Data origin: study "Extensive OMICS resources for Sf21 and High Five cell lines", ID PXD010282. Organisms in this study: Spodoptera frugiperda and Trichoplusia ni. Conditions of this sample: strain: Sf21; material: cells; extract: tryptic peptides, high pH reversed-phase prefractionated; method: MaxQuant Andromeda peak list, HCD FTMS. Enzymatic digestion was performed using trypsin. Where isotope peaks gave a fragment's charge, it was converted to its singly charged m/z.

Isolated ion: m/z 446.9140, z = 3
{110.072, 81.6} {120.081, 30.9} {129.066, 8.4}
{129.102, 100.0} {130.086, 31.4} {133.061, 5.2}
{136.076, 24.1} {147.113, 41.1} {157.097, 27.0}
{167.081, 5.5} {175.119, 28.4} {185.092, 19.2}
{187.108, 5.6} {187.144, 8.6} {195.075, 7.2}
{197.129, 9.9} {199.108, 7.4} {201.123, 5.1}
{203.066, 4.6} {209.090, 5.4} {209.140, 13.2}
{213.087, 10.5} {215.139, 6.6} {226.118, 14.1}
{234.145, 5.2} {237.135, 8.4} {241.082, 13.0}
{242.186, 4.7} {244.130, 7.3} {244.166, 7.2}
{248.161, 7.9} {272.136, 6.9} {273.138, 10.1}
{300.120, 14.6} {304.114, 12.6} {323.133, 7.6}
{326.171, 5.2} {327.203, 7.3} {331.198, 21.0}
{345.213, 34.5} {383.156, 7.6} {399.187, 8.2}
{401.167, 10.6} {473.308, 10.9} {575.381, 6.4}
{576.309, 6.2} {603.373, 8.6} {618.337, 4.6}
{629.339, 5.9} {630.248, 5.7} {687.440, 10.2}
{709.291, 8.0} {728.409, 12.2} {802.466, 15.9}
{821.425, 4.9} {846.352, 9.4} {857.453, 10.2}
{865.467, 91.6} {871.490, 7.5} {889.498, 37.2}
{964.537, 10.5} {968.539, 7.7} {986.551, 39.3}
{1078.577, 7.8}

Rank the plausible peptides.
HVRPLFDVNNK
Estimated probability: 0.99

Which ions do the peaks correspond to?
110.072 imm H
120.081 imm F
129.102 y1-H2O
130.086 y1-NH3
147.113 y1
209.140 a2
237.135 b2
244.130 y2-NH3
575.381 a5
603.373 b5
865.467 b7
964.537 b8
1078.577 b9

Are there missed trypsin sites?
No missed cleavages.

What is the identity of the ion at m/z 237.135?
It is b2 at m/z 237.135: the first 2 residues (HV), charge 1+.

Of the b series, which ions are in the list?
b2, b5, b7, b8 and b9.